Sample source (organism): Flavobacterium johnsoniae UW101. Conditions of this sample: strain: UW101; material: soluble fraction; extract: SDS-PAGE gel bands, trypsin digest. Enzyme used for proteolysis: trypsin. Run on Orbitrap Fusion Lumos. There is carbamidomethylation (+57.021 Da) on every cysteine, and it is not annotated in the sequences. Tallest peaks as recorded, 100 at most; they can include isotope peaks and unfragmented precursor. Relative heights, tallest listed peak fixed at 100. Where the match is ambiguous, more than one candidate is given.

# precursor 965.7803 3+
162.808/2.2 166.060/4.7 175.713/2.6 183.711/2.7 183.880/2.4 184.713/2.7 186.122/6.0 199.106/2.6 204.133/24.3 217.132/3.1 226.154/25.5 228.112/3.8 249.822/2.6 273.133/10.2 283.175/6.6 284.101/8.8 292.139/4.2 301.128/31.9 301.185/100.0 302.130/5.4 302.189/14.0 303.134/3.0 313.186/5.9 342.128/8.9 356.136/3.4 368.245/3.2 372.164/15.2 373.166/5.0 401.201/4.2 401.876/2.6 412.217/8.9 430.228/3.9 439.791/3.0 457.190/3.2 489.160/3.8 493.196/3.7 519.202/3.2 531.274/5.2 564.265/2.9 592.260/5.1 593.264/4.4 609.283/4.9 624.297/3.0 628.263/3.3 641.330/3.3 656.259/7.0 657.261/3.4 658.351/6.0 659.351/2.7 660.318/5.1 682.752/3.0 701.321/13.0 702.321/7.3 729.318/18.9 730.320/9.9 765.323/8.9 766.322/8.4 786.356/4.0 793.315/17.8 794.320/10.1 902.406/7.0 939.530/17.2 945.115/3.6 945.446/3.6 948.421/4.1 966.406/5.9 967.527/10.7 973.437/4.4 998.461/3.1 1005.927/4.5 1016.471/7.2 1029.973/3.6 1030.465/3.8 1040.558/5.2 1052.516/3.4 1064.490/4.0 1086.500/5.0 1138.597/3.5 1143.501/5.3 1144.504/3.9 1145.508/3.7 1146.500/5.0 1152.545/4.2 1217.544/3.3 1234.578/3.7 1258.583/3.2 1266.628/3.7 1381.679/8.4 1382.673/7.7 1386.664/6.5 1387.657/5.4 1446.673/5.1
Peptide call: YHAM[+15.9949]HHPFTSPKPEDM[+15.9949]ALLETEPGK
How sure: 90%
Close rivals: none in contention
Modifications: oxidation on M4 and oxidation on M16 | Molecular formula: C128H191N33O40S2 | Monoisotopic mass: 2894.3368 Da | Intensity explained: 65% | Bond coverage: 10 of 24 | From protein: Aspartate--tRNA ligase (aspS, A5FKJ2) | Protein positions: 441-465 | Protein's organism: Flavobacterium johnsoniae | Observed mass: 2894.319 Da
Fragment ions:
204.13  y2
301.19  y3
430.23  y4
531.27  y5
660.32  y6
301.13  b2
372.16  b3
519.20  b4
656.26  b5
793.32  b6
186.12  y2-H2O
283.18  y3-H2O
412.22  y4-H2O
1040.56  y10-CH4SO
1381.68  y13-CH4SO
592.26  b5-CH4SO
729.32  b6-CH4SO
973.44  b8-CH4SO
1386.66  b12-CH4SO
273.13  a2
628.26  a5
765.32  a6
226.15  int. PK
313.19  int. SPK
342.13  int. PED
356.14  int. HAM[+15.9949]
457.19  int. ETEP
489.16  int. PEDM[+15.9949]
493.20  int. HAM[+15.9949]H
658.35  int. PFTSPK
302.13  b2 isotope
302.19  y3 isotope
373.17  b3 isotope
657.26  b5 isotope
659.35  int. PFTSPK isotope
730.32  b6-CH4SO isotope
766.32  a6 isotope
794.32  b6 isotope
1382.67  y13-CH4SO isotope
1387.66  b12-CH4SO isotope